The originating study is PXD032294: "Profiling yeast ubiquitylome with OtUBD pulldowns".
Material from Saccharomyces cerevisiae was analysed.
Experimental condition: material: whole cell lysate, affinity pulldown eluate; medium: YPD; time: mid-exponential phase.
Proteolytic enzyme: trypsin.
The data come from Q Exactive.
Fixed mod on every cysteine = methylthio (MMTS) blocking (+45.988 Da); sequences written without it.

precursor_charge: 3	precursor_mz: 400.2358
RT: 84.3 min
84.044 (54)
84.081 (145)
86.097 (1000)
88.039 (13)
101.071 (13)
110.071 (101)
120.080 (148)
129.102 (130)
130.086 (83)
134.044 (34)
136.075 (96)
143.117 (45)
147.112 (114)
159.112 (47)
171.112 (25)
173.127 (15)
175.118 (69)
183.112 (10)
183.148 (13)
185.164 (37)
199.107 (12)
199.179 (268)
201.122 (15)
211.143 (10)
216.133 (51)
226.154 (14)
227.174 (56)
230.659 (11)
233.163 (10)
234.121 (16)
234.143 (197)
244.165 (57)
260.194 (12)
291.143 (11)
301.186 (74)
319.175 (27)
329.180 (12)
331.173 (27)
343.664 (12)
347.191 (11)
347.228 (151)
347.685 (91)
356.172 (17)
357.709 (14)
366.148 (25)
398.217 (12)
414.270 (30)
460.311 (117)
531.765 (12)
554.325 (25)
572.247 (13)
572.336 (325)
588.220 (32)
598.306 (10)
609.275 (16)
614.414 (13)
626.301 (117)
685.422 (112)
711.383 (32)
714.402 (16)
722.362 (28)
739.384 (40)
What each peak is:
84.081  immonium K-17
86.097  immonium L/I
110.071  immonium H
120.080  immonium F
129.102  y1-18
130.086  y1-17
143.117  internal GL-28
147.112  y1
171.112  internal GL
173.127  internal LS-28
183.112  internal LS-18
199.179  internal LI-28
201.122  internal LS
216.133  y2-18
227.174  internal LI
230.659  y4^2
233.163  a2
234.143  y2
347.228  y3
366.148  internal HGNG
398.217  b3
460.311  y4
598.306  a6
609.275  b6-17
626.301  b6
722.362  b7-17
739.384  b7
Proposed sequence: FLHGNGLILSK (very high)
Modified residues: none
Molecular formula: C56H91N15O14
Error: -1.2 ppm
Share of listed intensity explained: 68%
Bonds covered: 6 of 10
Protein match: Trafficking protein particle complex III-specific subunit 85 (TRS85, P46944)
Precursor neutral mass: 1197.686 Da
Order not shown by the fragments: F1-H3, G4-G6